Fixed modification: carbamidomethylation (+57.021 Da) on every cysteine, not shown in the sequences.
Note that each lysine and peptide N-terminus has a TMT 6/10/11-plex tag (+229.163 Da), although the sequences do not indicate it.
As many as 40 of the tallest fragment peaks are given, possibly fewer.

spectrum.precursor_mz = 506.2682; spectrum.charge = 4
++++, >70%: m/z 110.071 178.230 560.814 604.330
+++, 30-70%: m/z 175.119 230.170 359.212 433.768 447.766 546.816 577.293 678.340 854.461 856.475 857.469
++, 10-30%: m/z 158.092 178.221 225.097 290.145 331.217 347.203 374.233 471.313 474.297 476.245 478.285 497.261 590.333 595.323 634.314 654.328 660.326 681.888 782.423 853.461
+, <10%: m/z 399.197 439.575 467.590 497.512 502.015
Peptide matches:
#1 KCFPESHTTEATR | 0.99
Chemical formula: C81[13C]8H142N22[15N]2O27S
Calculated monoisotopic mass: 2021.0406 Da
Error: +1.5 ppm
Explained intensity: 52%
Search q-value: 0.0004
Residues whose order the peaks leave open: K1-C2, P4-E5, A11-T12
Fragment matches:
y1: 175.12
y3: 347.20
y4: 476.25
y5: 577.29
y6: 678.34
b2++: 374.23
b3++: 447.77
b5++: 560.81
b6++: 604.33
y1-NH3: 158.09
y6-H2O: 660.33
y7-H2O++: 399.20
b6-H2O++: 595.32
p-NH3++++: 502.02
int SH: 225.10
imm H: 110.07
whole tag: 230.17

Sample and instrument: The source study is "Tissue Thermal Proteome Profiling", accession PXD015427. Sampled organism(s): Rattus norvegicus. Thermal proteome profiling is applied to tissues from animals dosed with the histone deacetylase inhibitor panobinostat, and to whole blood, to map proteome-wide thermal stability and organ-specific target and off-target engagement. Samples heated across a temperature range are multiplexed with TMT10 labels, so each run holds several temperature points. Digestion: trypsin. The instrument was Q Exactive, and the fragmentation method was HCD.